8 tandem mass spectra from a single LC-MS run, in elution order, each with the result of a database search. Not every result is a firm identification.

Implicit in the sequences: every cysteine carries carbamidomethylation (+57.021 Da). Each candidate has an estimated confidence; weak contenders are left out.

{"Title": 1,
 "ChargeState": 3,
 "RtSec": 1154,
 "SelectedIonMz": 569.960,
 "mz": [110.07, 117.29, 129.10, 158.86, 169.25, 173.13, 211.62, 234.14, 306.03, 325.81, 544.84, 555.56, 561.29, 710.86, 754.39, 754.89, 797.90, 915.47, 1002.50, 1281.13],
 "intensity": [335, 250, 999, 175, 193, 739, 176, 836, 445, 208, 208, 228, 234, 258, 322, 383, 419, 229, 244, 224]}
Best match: no confident match

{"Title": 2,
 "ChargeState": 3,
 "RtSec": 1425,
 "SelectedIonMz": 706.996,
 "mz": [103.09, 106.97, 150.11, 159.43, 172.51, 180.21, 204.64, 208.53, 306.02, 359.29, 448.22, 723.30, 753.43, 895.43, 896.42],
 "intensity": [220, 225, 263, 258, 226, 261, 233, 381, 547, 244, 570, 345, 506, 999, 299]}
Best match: VHENENIGTTEPGEHQEAK
Confidence: 60%
Close rivals: none
Assigned peaks: 895.43 -> y8, 448.22 -> y8^2, 723.30 -> b6

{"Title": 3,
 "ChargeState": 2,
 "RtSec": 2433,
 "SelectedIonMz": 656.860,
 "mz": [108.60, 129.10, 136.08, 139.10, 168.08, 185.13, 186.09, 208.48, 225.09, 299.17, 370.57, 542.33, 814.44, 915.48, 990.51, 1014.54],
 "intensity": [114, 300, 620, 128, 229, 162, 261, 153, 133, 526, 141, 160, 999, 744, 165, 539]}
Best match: QGIVTPIEAQTR
Confidence: 80%
Close rivals: none
Assigned peaks: 814.44 -> y7, 915.48 -> y8, 1014.54 -> y9, 186.09 -> b2, 299.17 -> b3, 168.08 -> b2-18

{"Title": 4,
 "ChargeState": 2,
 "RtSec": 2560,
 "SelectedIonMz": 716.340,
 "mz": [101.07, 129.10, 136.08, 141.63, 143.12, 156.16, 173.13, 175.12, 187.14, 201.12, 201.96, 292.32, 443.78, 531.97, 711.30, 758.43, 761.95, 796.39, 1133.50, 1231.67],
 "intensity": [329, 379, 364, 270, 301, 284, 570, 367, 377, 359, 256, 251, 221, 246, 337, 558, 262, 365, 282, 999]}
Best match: no confident match

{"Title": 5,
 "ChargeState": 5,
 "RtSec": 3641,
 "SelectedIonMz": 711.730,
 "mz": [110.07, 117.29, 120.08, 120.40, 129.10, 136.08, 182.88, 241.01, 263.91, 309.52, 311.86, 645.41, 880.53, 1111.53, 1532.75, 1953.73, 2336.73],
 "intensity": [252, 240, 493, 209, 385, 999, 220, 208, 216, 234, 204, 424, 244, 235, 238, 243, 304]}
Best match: unidentified

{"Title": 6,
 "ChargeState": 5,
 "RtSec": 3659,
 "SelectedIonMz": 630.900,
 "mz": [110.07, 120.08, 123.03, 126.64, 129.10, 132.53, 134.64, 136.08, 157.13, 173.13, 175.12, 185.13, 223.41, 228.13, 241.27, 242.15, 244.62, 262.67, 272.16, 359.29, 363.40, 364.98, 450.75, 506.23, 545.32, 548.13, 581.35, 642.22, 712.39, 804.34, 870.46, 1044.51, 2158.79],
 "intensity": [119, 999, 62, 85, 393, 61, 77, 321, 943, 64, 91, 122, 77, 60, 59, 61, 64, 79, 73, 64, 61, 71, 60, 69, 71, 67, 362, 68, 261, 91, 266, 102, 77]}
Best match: none found

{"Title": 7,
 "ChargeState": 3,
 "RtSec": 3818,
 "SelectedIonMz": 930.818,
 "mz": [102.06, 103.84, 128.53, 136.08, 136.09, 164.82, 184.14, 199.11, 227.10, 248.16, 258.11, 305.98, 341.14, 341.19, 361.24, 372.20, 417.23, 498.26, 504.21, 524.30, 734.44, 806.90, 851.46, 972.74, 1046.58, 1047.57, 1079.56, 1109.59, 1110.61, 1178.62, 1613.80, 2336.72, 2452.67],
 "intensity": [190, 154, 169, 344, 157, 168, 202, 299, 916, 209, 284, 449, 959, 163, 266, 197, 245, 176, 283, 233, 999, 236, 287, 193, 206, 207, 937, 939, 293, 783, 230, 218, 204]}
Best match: no reliable match

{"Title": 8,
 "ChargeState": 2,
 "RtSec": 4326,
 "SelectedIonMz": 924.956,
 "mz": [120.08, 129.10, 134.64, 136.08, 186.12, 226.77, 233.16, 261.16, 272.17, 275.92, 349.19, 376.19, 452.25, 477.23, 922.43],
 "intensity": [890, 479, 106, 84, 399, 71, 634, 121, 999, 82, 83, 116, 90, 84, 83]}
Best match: FLDTAFNLQAFEGKTF
Confidence: 70%
Close rivals: none
Assigned peaks: 452.25 -> y4, 261.16 -> b2, 376.19 -> b3, 477.23 -> b4, 233.16 -> a2, 186.12 -> int. GK, 120.08 -> imm(F)

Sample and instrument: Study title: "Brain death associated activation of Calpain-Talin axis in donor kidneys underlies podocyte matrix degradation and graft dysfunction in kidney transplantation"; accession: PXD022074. This sample is of Homo sapiens origin. Enzyme used for proteolysis: trypsin. Instrument: Q Exactive HF.